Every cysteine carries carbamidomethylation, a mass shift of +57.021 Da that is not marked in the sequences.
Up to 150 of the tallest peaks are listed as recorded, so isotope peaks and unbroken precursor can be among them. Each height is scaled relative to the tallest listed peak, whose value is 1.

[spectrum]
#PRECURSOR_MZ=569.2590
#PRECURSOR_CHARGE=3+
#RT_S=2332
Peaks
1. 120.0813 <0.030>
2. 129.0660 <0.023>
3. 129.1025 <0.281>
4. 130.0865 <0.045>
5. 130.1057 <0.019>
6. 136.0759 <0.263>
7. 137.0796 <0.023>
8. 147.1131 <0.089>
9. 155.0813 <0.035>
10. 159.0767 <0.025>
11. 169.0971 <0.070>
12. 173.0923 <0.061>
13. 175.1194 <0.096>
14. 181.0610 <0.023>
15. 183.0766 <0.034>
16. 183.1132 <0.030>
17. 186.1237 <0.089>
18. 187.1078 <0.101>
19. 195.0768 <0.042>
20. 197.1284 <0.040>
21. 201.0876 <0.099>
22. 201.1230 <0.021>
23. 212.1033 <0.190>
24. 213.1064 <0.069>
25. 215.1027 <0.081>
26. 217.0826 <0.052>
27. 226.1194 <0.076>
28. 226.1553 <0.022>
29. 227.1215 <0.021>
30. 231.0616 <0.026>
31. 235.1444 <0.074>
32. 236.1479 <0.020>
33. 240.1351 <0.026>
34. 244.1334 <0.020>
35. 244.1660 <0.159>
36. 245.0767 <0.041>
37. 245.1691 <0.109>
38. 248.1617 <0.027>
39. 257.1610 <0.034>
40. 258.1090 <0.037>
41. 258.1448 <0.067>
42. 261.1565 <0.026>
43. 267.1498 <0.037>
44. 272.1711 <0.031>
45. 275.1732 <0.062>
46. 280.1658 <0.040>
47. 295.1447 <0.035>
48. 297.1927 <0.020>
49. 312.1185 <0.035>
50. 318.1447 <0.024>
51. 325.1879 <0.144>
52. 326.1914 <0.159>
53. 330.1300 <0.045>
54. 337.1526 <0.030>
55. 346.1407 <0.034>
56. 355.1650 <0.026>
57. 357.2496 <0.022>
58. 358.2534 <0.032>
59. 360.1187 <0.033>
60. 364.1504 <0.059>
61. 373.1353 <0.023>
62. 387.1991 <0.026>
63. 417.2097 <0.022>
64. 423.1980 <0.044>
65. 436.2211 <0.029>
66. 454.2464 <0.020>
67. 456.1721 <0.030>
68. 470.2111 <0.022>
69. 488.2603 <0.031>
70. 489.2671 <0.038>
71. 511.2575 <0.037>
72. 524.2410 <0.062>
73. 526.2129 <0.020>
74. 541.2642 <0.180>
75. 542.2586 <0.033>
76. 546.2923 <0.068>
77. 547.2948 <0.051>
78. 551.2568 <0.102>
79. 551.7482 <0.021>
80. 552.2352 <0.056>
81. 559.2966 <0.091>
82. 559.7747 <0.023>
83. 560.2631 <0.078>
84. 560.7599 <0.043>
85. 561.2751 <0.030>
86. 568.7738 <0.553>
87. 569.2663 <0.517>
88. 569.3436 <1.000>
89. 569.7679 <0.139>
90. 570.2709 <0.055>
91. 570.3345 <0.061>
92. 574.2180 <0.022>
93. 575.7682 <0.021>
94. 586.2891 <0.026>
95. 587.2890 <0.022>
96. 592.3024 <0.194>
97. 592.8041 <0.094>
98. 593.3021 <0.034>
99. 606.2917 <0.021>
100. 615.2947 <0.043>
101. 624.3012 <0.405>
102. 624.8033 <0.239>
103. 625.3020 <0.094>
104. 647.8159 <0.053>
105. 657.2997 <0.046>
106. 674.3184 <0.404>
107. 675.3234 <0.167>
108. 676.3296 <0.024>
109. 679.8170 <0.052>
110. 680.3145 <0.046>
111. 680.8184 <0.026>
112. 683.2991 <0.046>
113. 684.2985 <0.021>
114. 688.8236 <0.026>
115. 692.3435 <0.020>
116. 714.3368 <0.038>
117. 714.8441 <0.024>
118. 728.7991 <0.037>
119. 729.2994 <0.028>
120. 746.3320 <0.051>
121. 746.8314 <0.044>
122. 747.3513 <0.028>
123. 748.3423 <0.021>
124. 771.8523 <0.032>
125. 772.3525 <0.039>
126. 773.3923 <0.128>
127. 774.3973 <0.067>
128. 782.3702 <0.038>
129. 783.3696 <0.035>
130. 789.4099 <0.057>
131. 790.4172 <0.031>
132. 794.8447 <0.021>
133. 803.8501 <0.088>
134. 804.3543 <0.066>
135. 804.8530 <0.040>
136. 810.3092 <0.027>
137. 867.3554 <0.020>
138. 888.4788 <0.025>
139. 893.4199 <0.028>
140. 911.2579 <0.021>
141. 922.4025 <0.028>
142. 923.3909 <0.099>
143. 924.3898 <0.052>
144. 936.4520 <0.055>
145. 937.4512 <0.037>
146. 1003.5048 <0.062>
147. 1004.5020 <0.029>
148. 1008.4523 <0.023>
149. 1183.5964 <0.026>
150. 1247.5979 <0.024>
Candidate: VDDEPM[+15.9949]DVDKGPGSTK [secure, 99%]
PTMs: oxidation on M6
Formula: C69H112N18O30S
Matched intensity: 29%
Cleavages seen: 11 of 15
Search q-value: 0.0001
Source protein: Protein Red (IK, Q13123)
Protein positions: 389-404
Protein's organism: Homo sapiens
Neutral mass: 1704.755 Da
Residues whose order the peaks leave open: P5-M6, D9-K10, P12-S14
Peak identities: 147.11 (y1+); 248.16 (y2+); 489.27 (y5+); 546.29 (y6+); 789.41 (y8+); 888.48 (y9+); 1003.50 (y10+); 1247.60 (y12+); 624.30 (y12++); 688.82 (y13++); 746.33 (y14++); 803.85 (y15++); 215.10 (b2+); 330.13 (b3+); 129.10 (y1-H2O+); 130.09 (y1-NH3+); 1183.60 (y12-CH4SO+); 592.30 (y12-CH4SO++); 615.29 (y12-H2O++); 679.82 (y13-H2O++); 714.34 (y14-CH4SO++); 771.85 (y15-CH4SO++); 794.84 (y15-H2O++); 312.12 (b3-H2O+); 187.11 (a2+); 212.10 (internal GPG); 574.22 (internal PM[+15.9949]DVD); 130.11 (y1-H2O+ 13C); 213.11 (internal GPG 13C); 592.80 (y12-CH4SO++ 13C); 593.30 (y12-CH4SO++ 13C2); 624.80 (y12++ 13C); 625.30 (y12++ 13C2); 680.31 (y13-H2O++ 13C); 680.82 (y13-H2O++ 13C2); 714.84 (y14-CH4SO++ 13C); 746.83 (y14++ 13C); 772.35 (y15-CH4SO++ 13C); 790.42 (y8+ 13C); 804.35 (y15++ 13C); 804.85 (y15++ 13C2); 1004.50 (y10+ 13C)

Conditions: The sample was taken from Homo sapiens. The sample: material: anti-Flag immunoprecipitate from whole-cell lysate; extract: Flag affinity pull-down, SDS-PAGE gel bands. Proteins were subjected to digestion with trypsin. Precursors were fragmented using HCD; instrument: Q Exactive HF.